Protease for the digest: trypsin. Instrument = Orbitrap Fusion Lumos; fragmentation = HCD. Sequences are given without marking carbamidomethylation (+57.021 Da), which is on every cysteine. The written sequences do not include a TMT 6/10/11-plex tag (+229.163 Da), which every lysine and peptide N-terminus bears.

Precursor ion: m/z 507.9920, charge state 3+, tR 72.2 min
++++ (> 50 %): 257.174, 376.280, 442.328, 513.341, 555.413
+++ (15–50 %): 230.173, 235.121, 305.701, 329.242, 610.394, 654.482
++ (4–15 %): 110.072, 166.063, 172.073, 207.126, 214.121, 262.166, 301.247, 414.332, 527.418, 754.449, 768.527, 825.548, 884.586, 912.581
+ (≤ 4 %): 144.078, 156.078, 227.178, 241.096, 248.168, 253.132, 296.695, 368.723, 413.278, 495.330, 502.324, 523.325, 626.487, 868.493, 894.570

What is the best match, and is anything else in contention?
VILVNGSPHK
Reliability: 99%

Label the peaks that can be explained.
376.28	y1
513.34	y2
257.17	y2++
610.39	y3
305.70	y3++
754.45	y5
868.49	y6
329.24	b1
442.33	b2
555.41	b3
654.48	b4
768.53	b5
825.55	b6
912.58	b7
495.33	y2-H2O
368.72	y5-H2O++
894.57	b7-H2O
301.25	a1
414.33	a2
527.42	a3
626.49	a4
884.59	a7
502.32	precursor-NH3+++
144.08	int. NG-CO
172.07	int. NG
207.13	int. PH-CO
214.12	int. VN
227.18	int. IL
235.12	int. PH
110.07	immonium H
230.17	whole tag

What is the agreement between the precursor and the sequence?
The m/z calculates to 507.9888, so the error is +6.4 ppm.

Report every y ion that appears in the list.
y1, y2, y3, y5 and y6.

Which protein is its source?
NADPH-dependent FMN reductase (Dhaf_2588, B8FVA6), residues 3 to 12.